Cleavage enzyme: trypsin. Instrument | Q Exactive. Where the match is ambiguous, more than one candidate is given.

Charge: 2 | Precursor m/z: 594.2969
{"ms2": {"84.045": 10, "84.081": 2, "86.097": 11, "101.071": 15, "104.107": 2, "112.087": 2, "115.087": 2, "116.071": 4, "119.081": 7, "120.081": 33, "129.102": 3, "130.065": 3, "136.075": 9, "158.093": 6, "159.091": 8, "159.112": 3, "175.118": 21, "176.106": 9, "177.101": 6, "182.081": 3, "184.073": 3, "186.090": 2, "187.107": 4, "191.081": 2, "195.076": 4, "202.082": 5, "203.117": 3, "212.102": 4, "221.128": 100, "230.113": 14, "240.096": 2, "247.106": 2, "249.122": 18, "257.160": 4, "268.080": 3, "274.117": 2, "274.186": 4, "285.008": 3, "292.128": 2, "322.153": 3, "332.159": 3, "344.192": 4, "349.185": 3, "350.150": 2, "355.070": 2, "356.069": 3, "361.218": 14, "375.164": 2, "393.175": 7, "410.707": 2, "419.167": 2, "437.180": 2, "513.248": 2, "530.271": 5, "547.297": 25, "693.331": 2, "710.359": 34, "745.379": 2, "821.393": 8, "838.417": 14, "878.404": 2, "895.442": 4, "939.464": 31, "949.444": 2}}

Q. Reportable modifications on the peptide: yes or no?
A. No, there is none to report.

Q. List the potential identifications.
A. TFTQYWSVR
Assignment confidence: 99%

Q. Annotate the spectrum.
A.
- 221.128: a2
- 710.359: y5
- 120.081: F immonium
- 939.464: y7
- 547.297: y4
- 175.118: y1
- 249.122: b2
- 101.071: Q immonium
- 838.417: y6
- 230.113: int TQ
- 361.218: y3
- 84.045: Q-NH3 immonium
- 136.075: Y immonium
- 159.091: W immonium
- 821.393: y6-NH3
- 393.175: int TQY
- 158.093: y1-NH3
- 530.271: y4-NH3
- 344.192: y3-NH3
- 274.186: y2
- 212.102: int TQ-H2O
- 187.107: int SV
- 257.160: y2-NH3
- 159.112: int SV-CO
- 332.159: b3-H2O
- 322.153: int YW-CO
- 350.150: int YW
- 410.707: y6-H2O++
- 693.331: y5-NH3
- 274.117: int WS
- 375.164: int TQY-H2O
- 292.128: int QY
- 419.167: int YWS-H2O
- 437.180: int YWS
- 112.087: R-NH3 immonium

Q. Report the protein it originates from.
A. Endo-1,4-beta-xylanase B (xlnB, P55330), residues 168 to 176 (shared; other genes: 6).

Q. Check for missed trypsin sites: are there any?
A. No, none.

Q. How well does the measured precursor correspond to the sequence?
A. The computed m/z is 594.2958; the error is therefore +1.8 ppm.

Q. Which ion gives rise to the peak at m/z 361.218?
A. m/z 361.218, ion y3, the last 3 residues (SVR), charge 1+.